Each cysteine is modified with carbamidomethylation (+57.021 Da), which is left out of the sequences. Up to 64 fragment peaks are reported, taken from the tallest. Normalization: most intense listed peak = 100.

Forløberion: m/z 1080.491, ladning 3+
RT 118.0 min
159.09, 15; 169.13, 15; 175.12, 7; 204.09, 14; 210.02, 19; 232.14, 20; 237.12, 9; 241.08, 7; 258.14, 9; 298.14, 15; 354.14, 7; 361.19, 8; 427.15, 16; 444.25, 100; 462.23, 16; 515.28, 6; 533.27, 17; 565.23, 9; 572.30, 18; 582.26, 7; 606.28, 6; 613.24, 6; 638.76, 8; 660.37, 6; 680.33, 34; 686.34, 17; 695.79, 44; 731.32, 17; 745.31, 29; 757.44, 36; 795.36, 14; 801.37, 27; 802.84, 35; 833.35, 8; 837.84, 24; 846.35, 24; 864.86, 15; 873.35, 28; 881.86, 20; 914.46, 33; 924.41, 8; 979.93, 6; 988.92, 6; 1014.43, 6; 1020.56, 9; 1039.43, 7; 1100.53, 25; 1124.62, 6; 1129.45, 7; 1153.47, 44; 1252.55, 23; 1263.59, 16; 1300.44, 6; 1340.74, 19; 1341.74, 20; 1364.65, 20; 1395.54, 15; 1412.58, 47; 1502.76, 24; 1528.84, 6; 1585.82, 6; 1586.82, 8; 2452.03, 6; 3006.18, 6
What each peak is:
159.09  immonium W
258.14  y5++
298.14  int PAE
361.19  int FNV
427.15  b4+
444.25  y4+
515.28  y5+
565.23  b10++
572.30  y6+
638.76  b11++
686.34  y7+
695.79  b12++
745.31  b13++
801.37  y8+
802.84  b14++
833.35  b8-H2O+
837.84  b15-NH3++
846.35  b15++
873.35  b16-NH3++
881.86  b16++
914.46  y9+
979.93  b18-H2O++
988.92  b18++
1014.43  b9+
1100.53  y10+
1129.45  b10+
1263.59  y11+
1364.65  y12+
Possible peptides:
1) SSHDSVTHYDFNVDSAITYWLDNGAPAEK (firm, 99%)
Formula: C143H203N37O50; Theoretical neutral mass: 3238.4480 Da; Intensity explained: 52%; Species: Salmo salar; Neutral mass: 3238.451 Da; Order not shown by the fragments: S1-D4, S5-Y9, P26-K29

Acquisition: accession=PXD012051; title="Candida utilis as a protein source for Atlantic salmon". The sample was prepared from Salmo salar. The sample: material: blood plasma. Proteins were cut into peptides with trypsin. Recorded on Q Exactive.